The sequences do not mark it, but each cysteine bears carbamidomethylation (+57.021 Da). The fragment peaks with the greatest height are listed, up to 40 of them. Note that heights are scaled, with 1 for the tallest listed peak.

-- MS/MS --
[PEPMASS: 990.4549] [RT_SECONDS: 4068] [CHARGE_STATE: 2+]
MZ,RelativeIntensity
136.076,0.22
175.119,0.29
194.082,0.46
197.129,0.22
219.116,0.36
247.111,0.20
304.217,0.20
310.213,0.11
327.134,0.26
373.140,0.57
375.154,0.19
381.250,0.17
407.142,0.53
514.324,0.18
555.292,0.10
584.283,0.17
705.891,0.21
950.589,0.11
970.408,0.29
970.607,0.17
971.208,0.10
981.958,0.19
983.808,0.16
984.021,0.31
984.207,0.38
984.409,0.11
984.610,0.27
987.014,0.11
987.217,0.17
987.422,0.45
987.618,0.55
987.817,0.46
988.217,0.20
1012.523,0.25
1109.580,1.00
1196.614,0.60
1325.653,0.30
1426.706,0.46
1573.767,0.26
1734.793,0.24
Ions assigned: 175.119 y_1, 584.283 y_4, 1012.523 y_8, 1109.580 y_9, 555.292 y_9++, 1196.614 y_10, 1325.653 y_11, 1426.706 y_12, 1573.767 y_13, 247.111 b_2, 407.142 b_3, 219.116 a_2
Possible sequences:
- M[+15.9949]VCFTESPPFALDFFR (confidence 99%)
Theoretical neutral mass: 1978.8957 Da
Mass error: -0.3 ppm
Cleavages seen: 9 of 15
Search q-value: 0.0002
Protein: Slr0468 protein (slr0468, Q55165)
Residues: 102-117
Taxon: Synechocystis sp.
Order not fixed by the main ion series: M1-V2, P9-L12, D13-F15

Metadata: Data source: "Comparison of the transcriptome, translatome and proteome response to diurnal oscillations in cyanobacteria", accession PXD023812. The sample analysed here came from Synechocystis sp. PCC 6803 substr. GT-I. Recorded for this sample: strain: PCC 6803 substrain GT-I; material: cells; medium: BG-11; setting: turbidostat photobioreactor, artificial day-night light regime, 7% CO2. enzyme=trypsin. Instrument: Q Exactive HF; fragmentation: HCD.